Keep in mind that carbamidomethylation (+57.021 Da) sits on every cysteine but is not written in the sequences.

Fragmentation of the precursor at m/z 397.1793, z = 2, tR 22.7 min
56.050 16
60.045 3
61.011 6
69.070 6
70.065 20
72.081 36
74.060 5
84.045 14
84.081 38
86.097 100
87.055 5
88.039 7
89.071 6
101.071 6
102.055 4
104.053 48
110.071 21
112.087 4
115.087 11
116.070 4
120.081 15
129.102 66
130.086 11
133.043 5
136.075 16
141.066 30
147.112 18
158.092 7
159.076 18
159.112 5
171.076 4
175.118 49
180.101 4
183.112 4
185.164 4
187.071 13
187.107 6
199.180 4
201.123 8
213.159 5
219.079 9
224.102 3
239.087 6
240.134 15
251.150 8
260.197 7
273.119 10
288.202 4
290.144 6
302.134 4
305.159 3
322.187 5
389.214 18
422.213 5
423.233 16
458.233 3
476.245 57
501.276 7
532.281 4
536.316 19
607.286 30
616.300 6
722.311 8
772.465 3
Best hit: ADMSVDR
Confidence: 0.99
Also possible: nothing close
Calculated mass: 792.3436 Da; Mass error: +0.6 ppm; Matched intensity: 36%; Observed mass: 792.344 Da
Labelled peaks: immonium S at 60.05, immonium V at 72.08, immonium D at 88.04, immonium M at 104.05, immonium R-NH3 at 112.09, y1-NH3 at 158.09, a2 at 159.08, y1 at 175.12, b2 at 187.07, y2-NH3 at 273.12, y2 at 290.14, SVD internal at 302.13, y3 at 389.21, y4-H2O at 458.23, y4 at 476.25, y5 at 607.29, y6 at 722.31

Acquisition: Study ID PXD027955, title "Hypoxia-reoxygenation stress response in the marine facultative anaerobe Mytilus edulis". Sample from Mytilus edulis. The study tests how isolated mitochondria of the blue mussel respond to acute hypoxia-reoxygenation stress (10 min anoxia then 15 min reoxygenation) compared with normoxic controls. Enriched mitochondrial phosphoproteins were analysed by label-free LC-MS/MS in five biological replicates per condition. Experimental condition: material: digestive gland mitochondria; extract: phosphoprotein enrichment; treatment: normoxic control. The proteins had been digested by trypsin. For these measurements the instrument was Q Exactive.